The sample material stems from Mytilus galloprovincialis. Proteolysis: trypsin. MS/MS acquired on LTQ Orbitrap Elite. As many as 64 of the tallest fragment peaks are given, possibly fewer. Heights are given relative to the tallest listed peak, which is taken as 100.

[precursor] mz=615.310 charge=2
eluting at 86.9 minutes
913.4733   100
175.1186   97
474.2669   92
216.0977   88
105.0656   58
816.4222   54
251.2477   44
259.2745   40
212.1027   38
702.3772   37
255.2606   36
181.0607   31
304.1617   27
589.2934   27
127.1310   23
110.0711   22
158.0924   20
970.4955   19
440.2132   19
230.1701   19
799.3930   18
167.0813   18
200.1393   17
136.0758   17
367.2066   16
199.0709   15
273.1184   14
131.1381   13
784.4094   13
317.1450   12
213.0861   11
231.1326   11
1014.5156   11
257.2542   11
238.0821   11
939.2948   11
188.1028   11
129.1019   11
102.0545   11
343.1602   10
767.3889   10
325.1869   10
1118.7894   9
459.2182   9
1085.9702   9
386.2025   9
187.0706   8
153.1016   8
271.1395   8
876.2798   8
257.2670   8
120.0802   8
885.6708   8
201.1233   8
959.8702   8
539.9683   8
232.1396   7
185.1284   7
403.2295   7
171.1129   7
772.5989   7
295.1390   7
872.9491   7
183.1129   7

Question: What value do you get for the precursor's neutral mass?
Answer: First m/z − 1.00728, then × 2: 1228.605 Da.

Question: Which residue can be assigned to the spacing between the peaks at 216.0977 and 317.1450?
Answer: Gap of 101.0473 observed, consistent with residue mass 101.0477 for threonine (T).

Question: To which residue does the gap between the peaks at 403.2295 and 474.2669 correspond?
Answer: The match is alanine (A): gap 71.0374, residue mass 71.0371.

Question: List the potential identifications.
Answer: {"SQTPNLDALDR": 0.99}

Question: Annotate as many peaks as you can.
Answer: y1-NH3 at 158.0924, y1 at 175.1186, internal AL at 185.1284, internal DA at 187.0706, a2 at 188.1028, b2-NH3 at 199.0709, internal PN at 212.1027, b2 at 216.0977, y2-NH3 at 273.1184, b3 at 317.1450, internal PNL at 325.1869, internal NLD at 343.1602, y3-NH3 at 386.2025, y3 at 403.2295, internal PNLD at 440.2132, y4 at 474.2669, y5 at 589.2934, y6 at 702.3772, y7-NH3 at 799.3930, y7 at 816.4222, y8 at 913.4733, y9 at 1014.5156

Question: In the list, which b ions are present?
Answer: b2 and b3.

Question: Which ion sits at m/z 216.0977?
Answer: The identity of the m/z 216.0977 peak is b2: the first 2 residues (SQ), charge 1+.

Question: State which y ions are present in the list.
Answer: y1, y3, y4, y5, y6, y7, y8 and y9.

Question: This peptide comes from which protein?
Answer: Brain tumor protein (MGAL_10B029745, A0A8B6DBJ6), residues 549 to 559.